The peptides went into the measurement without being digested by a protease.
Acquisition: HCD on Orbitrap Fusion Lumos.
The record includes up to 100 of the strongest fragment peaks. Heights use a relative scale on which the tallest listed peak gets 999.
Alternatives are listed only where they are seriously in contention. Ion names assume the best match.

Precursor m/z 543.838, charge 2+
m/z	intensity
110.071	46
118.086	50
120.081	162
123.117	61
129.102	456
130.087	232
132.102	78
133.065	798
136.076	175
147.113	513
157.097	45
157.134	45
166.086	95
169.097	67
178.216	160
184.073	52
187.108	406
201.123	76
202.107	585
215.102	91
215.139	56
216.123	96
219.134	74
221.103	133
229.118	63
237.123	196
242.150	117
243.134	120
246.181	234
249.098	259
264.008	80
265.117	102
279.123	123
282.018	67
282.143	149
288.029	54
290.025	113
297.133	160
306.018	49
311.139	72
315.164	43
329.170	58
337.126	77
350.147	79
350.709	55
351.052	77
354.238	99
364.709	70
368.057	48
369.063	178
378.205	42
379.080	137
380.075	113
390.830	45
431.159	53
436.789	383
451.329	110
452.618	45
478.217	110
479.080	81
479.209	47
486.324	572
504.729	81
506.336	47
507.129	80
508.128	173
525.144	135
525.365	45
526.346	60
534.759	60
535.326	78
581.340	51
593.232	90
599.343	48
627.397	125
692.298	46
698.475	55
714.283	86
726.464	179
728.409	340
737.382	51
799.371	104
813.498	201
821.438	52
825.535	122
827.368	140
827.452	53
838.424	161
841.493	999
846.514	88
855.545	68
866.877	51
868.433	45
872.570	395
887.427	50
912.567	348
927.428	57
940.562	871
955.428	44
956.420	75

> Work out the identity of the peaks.
imm(F) (120.081) | y1-H2O (129.102) | y1-NH3 (130.087) | y1 (147.113) | a2 (187.108) | b2 (215.102) | y2 (246.181) | b6++ (364.709) | y7++ (436.789) | y8++ (486.324) | y4 (506.336) | p-NH3++ (535.326) | b5 (581.340) | int. PRIFL (627.397) | int. PRIFLV (726.464) | b6 (728.409) | a7 (813.498) | b7 (841.493) | y7-NH3 (855.545) | y7 (872.570) | a8 (912.567) | b8 (940.562)

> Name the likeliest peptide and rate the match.
DVPRIFLVK - very high